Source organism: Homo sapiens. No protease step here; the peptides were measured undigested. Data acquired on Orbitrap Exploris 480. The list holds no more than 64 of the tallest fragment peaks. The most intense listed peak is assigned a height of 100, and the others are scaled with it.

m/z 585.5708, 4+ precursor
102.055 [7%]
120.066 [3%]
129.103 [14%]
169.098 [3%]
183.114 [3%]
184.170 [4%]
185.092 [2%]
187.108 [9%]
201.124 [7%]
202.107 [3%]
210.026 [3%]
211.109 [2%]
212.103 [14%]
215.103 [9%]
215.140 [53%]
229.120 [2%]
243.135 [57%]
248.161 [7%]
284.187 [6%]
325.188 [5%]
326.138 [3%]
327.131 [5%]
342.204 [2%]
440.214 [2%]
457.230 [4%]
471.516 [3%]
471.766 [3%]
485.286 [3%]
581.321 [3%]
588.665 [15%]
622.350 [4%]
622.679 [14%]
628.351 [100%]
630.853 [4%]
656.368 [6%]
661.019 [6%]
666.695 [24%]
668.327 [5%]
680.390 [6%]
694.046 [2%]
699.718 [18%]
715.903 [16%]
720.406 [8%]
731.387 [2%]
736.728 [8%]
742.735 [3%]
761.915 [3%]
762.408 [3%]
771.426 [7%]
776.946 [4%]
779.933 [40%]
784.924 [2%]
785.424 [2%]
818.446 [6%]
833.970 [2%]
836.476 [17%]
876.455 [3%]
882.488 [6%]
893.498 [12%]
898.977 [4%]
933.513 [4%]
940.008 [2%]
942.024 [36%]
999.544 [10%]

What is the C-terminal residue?
T = threonine.

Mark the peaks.
- 120.07: y1
- 248.16: y2
- 630.85: y10^2
- 680.39: y11^2
- 715.90: y12^2
- 779.93: y13^2
- 836.48: y14^2
- 893.50: y15^2
- 942.02: y16^2
- 628.35: y16^3
- 999.54: y17^2
- 666.70: y17^3
- 699.72: y18^3
- 742.74: y19^3
- 243.14: b2
- 342.20: b3
- 457.23: b4
- 668.33: b6
- 102.06: y1-H2O
- 771.43: y13-NH3^2
- 933.51: y16-NH3^2
- 215.14: a2
- 187.11: int. VD-CO
- 201.12: int. EV-CO
- 211.11: int. EV-H2O
- 212.10: int. PN
- 215.10: int. VD
- 229.12: int. EV
- 325.19: int. PNI
- 327.13: int. DPN
- 440.21: int. DPNI
- 485.29: int. VRTQ

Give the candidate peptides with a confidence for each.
{"LEVDPNIQAVRTQEKEQIKT": "very high, 99%"}

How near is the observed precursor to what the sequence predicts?
The calculated m/z equals 585.5696; accordingly, the error equals +2.1 ppm.